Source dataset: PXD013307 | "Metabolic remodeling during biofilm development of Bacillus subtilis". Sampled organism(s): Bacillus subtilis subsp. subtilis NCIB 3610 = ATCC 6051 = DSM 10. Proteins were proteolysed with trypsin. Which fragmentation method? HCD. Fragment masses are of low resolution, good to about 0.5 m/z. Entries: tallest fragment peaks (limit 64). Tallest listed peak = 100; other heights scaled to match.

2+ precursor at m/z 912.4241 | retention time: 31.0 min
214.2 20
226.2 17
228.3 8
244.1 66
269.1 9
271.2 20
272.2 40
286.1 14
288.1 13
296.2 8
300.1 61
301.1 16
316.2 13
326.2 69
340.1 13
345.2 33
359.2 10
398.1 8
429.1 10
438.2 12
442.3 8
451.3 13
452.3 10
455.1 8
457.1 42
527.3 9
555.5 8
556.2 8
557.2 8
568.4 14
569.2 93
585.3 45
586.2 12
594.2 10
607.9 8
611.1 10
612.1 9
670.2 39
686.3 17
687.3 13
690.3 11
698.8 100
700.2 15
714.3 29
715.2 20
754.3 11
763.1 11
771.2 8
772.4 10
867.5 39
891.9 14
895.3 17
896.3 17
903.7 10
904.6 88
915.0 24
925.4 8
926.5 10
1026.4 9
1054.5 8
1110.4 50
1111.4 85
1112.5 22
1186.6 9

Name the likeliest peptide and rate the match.
LWEREPNQC[Carbamidomethyl]C[Carbamidomethyl]YLR
Assignment confidence: very high

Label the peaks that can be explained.
271.2,y2-NH3
272.2,a2
288.1,y2
300.1,b2
429.1,b3
451.3,y3
557.2,a4
568.4,b4-NH3
585.3,b4
586.2,b4 13C
594.2,y4-NH3
611.1,y4
686.3,a5
698.8,y10 2+
714.3,b5
763.1,y11 2+
771.2,y5
903.7,p-H2O 2+
925.4,b7
1110.4,y8

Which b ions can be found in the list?
b2, b3, b4, b5 and b7.

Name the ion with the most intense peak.
The signal at m/z 698.8 is annotated y10 2+: the last 10 residues (REPNQCCYLR), charge 2+.

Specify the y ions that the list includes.
y2, y3, y4, y5, y8, y10 and y11.

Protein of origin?
Adenosine 5'-phosphosulfate reductase 1 (cysH, P94498), residues 112 to 124.